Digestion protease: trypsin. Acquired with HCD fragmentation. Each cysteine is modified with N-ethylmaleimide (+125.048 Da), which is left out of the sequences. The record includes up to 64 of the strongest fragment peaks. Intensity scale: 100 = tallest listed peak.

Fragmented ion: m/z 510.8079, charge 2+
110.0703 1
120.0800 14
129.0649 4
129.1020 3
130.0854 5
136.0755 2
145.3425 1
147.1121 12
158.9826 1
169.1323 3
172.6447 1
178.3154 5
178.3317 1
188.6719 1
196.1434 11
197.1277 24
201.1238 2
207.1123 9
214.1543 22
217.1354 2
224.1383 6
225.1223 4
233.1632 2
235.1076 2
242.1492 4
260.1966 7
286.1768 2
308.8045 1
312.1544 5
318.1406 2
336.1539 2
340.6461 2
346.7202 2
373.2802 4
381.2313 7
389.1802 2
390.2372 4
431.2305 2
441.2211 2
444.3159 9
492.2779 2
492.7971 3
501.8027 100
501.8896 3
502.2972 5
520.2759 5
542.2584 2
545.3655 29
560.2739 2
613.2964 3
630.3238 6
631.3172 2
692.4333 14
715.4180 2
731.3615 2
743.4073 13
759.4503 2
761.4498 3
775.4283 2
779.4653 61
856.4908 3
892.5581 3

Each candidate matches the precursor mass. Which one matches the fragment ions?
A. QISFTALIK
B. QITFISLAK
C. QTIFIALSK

A, QISFTALIK.

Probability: 99%
Annotated peaks:
- 120.0800: immonium F
- 129.1020: y1-H2O
- 130.0854: y1-NH3
- 147.1121: y1
- 201.1238: internal-IS
- 207.1123: internal-SF-CO
- 214.1543: a2
- 224.1383: b2-H2O
- 225.1223: b2-NH3
- 235.1076: internal-SF
- 242.1492: b2
- 260.1966: y2
- 286.1768: internal-TAL
- 312.1544: b3-NH3
- 336.1539: internal-SFT
- 346.7202: y6++
- 373.2802: y3
- 381.2313: y7-H2O++
- 390.2372: y7++
- 444.3159: y4
- 501.8027: precursor-H2O++
- 502.2972: precursor-NH3++
- 545.3655: y5
- 560.2739: b5-NH3
- 630.3238: b6-H2O
- 692.4333: y6
- 743.4073: b7-H2O
- 761.4498: y7-H2O
- 779.4653: y7
- 856.4908: b8-H2O